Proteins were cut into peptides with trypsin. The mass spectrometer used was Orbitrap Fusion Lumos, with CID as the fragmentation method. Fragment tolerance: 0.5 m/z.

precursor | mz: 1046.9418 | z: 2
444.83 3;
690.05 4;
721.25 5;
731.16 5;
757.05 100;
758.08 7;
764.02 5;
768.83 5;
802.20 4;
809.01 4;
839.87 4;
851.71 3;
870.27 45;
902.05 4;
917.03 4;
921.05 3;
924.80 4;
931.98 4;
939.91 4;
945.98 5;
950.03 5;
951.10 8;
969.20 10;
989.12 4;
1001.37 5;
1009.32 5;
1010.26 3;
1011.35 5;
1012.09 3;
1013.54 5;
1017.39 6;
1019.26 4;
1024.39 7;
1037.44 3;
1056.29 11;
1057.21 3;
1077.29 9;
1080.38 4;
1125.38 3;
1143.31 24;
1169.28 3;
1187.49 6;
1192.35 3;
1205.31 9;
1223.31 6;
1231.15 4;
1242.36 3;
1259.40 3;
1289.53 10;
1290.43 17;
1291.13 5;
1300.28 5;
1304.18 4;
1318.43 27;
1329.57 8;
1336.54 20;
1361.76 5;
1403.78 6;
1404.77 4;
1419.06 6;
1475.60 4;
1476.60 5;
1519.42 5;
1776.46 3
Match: SC[Nethylmaleimide]GC[Nethylmaleimide]YSVSSVLPGC[Nethylmaleimide]AER
Confidence in the match: 0.90
Modified residues: N-ethylmaleimide on C2, N-ethylmaleimide on C4 and N-ethylmaleimide on C14
Molecular formula: C87H133N23O31S3
Calculated monoisotopic mass: 2091.8700 Da
Precursor error: -0.5 ppm
Intensity explained: 57%
Cleavages seen: 7 of 16
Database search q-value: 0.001
Order taken from the database: S1-Y5, P12-R17
Peaks accounted for:
ion	m/z
y6	757.05
y6 M+1	758.08
b5	764.02
y7	870.27
b7-H2O	931.98
b7	950.03
y8	969.20
b8-H2O	1019.26
y9	1056.29
y9 M+1	1057.21
y10-H2O	1125.38
y10	1143.31
b10-H2O	1205.31
b10	1223.31
y11	1242.36
b11-H2O	1318.43
y12	1329.57
b11	1336.54
y13-NH3	1475.60